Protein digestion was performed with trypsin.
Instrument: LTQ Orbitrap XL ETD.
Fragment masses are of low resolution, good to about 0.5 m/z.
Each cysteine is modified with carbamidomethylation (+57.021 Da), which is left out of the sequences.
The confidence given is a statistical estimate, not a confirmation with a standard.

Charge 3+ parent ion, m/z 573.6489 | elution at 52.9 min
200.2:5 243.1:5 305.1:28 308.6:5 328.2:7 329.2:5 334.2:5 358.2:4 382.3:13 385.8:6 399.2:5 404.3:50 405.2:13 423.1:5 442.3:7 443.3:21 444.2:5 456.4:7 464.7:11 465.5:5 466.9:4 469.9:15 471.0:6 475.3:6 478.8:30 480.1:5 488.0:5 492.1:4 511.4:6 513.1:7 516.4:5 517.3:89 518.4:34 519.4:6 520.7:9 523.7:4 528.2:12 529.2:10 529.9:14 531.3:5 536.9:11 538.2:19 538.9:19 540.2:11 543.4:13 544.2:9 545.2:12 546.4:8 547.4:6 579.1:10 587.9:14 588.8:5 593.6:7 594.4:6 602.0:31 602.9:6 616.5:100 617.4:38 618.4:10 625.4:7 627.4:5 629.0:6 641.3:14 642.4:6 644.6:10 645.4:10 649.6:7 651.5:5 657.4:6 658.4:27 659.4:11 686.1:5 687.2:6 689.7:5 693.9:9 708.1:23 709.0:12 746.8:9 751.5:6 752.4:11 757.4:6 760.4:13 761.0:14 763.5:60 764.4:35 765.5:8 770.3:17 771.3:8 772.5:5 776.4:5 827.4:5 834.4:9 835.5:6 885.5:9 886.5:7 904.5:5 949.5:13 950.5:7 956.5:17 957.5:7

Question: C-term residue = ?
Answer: Lysine, K.

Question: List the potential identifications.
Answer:
1) AQKAELEDAFVLVSAK: confident

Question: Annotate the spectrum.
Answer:
- 305.1: y3
- 328.2: b3
- 399.2: b4
- 404.3: y4
- 405.2: y4 iso1
- 443.3: b8^2
- 469.9: b9-H2O^2
- 475.3: y9^2
- 478.8: b9^2
- 517.3: y5
- 518.4: y5 iso1
- 528.2: b5
- 543.4: b10-H2O^2
- 602.0: b11^2
- 616.5: y6
- 617.4: y6 iso1
- 641.3: b6
- 642.4: b6 iso1
- 658.4: b12^2
- 708.1: b13^2
- 760.4: y14^2
- 763.5: y7
- 764.4: y7 iso1
- 770.3: b7
- 771.3: b7 iso1
- 834.4: y8
- 885.5: b8
- 949.5: y9
- 950.5: y9 iso1
- 956.5: b9
- 957.5: b9 iso1

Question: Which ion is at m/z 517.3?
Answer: The identity of the m/z 517.3 peak is y5: the last 5 residues (LVSAK), charge 1+.

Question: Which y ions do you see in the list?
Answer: y3, y4, y5, y6, y7, y8, y9 and y14.

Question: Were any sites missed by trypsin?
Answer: Cleavage did not occur after K3; the total is 1.

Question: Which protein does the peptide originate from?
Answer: Chaperonin HSP60, mitochondrial (HSP60, Q95046), residues 217 to 232 (other genes whose proteins hold it: 15).